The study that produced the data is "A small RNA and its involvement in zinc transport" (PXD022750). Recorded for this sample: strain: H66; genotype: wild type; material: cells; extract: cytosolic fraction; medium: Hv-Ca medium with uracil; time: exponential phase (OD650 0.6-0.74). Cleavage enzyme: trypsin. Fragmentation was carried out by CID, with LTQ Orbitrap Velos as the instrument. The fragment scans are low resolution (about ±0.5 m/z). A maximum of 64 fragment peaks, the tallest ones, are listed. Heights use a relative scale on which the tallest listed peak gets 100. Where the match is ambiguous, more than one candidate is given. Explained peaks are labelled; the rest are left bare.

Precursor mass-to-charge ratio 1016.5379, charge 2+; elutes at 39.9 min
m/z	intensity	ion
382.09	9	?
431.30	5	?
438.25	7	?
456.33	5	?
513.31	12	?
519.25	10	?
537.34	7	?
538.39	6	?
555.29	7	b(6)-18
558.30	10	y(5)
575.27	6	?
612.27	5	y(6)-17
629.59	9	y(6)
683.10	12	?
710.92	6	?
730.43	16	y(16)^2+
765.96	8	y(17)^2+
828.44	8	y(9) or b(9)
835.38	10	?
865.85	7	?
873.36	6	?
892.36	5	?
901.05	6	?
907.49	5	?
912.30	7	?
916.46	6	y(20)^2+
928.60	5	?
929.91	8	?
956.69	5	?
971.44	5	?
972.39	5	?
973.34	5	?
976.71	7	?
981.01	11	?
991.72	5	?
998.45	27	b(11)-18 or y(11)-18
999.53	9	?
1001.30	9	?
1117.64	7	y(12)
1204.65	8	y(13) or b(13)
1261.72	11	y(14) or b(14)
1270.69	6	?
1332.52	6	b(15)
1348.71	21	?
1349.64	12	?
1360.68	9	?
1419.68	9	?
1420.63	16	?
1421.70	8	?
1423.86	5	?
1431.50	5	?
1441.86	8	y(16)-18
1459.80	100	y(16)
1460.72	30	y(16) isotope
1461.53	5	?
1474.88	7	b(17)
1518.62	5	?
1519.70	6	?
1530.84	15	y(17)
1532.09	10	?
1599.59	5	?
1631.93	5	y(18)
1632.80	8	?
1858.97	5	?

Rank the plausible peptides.
TVTVTAPTGSTSTGAAAGNLVR
Conf.: confident

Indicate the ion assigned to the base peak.
That's y(16) at m/z 1459.80, in other words the last 16 residues (PTGSTSTGAAAGNLVR), charge 1+.

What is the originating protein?
Uncharacterized protein (JK351_01615, A0A8T5CJQ9), residues 88 to 109.

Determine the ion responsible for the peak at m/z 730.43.
Ion: y(16)^2+. m/z: 730.43. Corresponds to the last 16 residues (PTGSTSTGAAAGNLVR), charge 2+.

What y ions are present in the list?
y5, y6, y12, y16, y17, y18 and y20.